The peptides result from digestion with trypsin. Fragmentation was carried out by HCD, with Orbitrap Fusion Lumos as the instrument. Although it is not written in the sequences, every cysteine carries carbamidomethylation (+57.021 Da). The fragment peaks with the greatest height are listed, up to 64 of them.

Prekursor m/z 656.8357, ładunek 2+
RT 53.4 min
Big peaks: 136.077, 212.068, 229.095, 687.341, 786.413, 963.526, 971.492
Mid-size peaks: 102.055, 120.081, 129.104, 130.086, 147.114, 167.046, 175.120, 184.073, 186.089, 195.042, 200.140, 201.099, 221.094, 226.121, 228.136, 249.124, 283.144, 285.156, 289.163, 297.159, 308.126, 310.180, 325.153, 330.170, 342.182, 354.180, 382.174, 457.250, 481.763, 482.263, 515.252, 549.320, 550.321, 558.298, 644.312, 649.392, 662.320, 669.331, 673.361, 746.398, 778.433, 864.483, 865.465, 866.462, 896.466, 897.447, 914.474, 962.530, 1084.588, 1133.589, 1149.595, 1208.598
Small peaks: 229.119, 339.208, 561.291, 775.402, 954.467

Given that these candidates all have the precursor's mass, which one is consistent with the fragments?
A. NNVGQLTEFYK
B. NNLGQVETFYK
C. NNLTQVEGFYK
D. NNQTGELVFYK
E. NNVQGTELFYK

Candidate B.

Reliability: secure
Matched peaks: imm(E) = 102.055; imm(F) = 120.081; y(1)-18 = 129.104; y(1)-17 = 130.086; imm(Y) = 136.077; y(1) = 147.114; internal-GQ = 186.089; internal-NL-28 = 200.140; a(2) = 201.099; b(2)-17 = 212.068; internal-NL = 228.136; b(2) = 229.095; internal-VE = 229.119; y(2) = 310.180; b(3)-17 = 325.153; internal-VET = 330.170; b(3) = 342.182; b(4)-17 = 382.174; y(3) = 457.250; y(4) = 558.298; y(5)-18 = 669.331; y(5) = 687.341; y(6) = 786.413; y(7)-18 = 896.466; y(7)-17 = 897.447; y(7) = 914.474; y(8)-17 = 954.467; y(8) = 971.492; y(9) = 1084.588